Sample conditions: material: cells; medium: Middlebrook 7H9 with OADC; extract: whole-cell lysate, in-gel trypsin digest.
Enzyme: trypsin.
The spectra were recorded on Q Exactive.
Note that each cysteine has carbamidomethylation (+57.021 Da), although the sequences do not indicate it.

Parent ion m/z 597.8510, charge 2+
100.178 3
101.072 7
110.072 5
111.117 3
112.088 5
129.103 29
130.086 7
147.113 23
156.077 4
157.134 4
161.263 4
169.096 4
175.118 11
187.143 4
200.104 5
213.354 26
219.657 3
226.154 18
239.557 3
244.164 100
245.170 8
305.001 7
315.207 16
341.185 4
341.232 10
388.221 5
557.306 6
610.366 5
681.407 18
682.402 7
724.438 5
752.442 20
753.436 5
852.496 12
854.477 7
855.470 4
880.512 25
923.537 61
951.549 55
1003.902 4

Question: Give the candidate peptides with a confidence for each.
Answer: LARPTAAAQAPK (confidence 0.99)

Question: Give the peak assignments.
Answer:
- 147.11: y(1) +K
- 244.16: y(2) +P
- 315.21: y(3) +A
- 854.48: y(9)
- 341.23: b(3) +LAR
- 610.37: b(6) +PTA
- 681.41: b(7) +A
- 752.44: b(8) +A
- 880.51: b(9) +Q
- 951.55: b(10) +A
- 129.10: y(1)-H2O
- 130.09: y(1)-NH3
- 226.15: y(2)-H2O
- 157.13: a(2)
- 200.10: int AQ
- 341.19: int PTAA
- 101.07: immonium Q
- 112.09: immonium R-NH3

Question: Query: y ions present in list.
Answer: y1, y2, y3 and y9.

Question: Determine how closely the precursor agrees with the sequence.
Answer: We calculate m/z 597.8513, so the error is -0.5 ppm.

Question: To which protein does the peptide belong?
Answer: Neutral ceramidase (Rv0669c, O06769), residues 368 to 379.

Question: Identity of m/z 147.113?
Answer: The peak at m/z 147.113 is the ion y(1), which here means the last residue (K), charge 1+.